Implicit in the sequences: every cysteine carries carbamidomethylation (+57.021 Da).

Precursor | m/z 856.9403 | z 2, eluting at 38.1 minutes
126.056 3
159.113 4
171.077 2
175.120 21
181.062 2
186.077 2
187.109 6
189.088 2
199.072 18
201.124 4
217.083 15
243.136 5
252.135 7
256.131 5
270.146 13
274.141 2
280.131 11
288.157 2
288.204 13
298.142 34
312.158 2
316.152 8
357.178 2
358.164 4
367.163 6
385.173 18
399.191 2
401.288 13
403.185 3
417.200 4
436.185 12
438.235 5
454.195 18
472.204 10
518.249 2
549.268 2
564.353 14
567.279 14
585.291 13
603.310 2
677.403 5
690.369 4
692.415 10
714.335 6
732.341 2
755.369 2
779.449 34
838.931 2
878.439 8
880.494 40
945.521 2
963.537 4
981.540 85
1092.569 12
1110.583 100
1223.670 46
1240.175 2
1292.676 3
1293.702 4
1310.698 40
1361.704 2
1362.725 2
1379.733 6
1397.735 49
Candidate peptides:
#1 ESVSSLQ(deam)TTSQYLIR (prob. 0.99)
Modifications: deamidation on Q7
Molecular formula: C73H121N19O28
Taxon: Homo sapiens
Precursor neutral mass: 1711.866 Da
Order not fixed by the main ion series: E1-S2
Annotation: 175.120 y1 | 288.204 y2 | 401.288 y3 | 564.353 y4 | 692.415 y5 | 779.449 y6 | 880.494 y7 | 981.540 y8 | 1110.583 y9 | 1223.670 y10 | 1310.698 y11 | 1397.735 y12 | 217.083 b2 | 316.152 b3 | 403.185 b4 | 732.341 b7 | 963.537 y8-H2O | 1092.569 y9-H2O | 1379.733 y12-H2O | 690.369 y12-H2O++ | 199.072 b2-H2O | 298.142 b3-H2O | 385.173 b4-H2O | 472.204 b5-H2O | 585.291 b6-H2O | 714.335 b7-H2O | 189.088 a2 | 288.157 a3 | 159.113 int. SV-CO | 187.109 int. SV | 201.124 int. SL | 243.136 int. LQ(deam) | 256.131 int. SVS-H2O | 274.141 int. SVS | 417.200 int. SSLQ(deam)

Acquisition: Sampled organism(s): Homo sapiens. The proteins were cleaved with trypsin. Precursors were fragmented using HCD.